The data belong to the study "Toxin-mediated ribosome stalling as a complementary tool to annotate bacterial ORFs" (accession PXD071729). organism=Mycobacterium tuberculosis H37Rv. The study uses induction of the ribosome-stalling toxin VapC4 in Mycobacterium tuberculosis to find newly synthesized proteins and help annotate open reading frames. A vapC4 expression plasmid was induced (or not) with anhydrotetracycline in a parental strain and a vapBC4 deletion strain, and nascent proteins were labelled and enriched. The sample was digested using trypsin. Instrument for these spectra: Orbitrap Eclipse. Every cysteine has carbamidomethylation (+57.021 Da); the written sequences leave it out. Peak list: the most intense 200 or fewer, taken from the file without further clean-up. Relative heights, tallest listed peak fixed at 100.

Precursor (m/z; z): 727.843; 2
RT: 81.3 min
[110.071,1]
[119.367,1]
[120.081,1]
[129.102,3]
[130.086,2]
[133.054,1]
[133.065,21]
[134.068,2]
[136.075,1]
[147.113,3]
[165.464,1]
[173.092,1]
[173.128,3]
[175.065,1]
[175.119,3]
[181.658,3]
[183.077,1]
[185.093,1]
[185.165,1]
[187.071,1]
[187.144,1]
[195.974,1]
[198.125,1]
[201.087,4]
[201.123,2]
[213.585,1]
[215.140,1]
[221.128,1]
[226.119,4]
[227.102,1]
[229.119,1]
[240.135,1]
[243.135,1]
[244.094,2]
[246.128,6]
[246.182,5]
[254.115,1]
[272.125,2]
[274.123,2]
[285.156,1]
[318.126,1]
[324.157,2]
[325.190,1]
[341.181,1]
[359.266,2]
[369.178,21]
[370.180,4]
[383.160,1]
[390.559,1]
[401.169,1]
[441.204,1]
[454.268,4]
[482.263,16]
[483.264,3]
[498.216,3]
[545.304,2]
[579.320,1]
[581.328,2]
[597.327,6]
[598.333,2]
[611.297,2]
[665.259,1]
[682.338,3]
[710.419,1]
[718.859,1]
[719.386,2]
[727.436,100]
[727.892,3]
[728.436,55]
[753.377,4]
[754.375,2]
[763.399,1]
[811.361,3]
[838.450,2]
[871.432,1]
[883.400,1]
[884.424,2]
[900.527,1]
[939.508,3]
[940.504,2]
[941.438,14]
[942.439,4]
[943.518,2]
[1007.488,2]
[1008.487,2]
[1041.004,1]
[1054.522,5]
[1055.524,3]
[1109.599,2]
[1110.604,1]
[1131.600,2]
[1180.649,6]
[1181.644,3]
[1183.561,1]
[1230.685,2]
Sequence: EAAELGMAAIYCR
Probability: 99%
Formula: C61H99N17O20S2
Intensity explained: 15%
Bond coverage: 10 of 12
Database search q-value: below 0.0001
Protein: Probable acyl-CoA dehydrogenase FadE9 (fadE9, I6Y4R2)
Location: 43-55
Observed mass: 1453.671 Da
Stretches of unproven order: E1-A2, Y11-C12
Peaks accounted for:
175.119,y1
498.216,y3
611.297,y4
682.338,y5
753.377,y6
884.424,y7
941.438,y8
1054.522,y9
1183.561,y10
201.087,b2
272.125,b3
401.169,b4
318.126,y2-NH3
183.077,b2-H2O
254.115,b3-H2O
383.160,b4-H2O
173.092,a2
274.123,internal-MAA
136.075,imm Y
754.375,y6 isotope
942.439,y8 isotope
1055.524,y9 isotope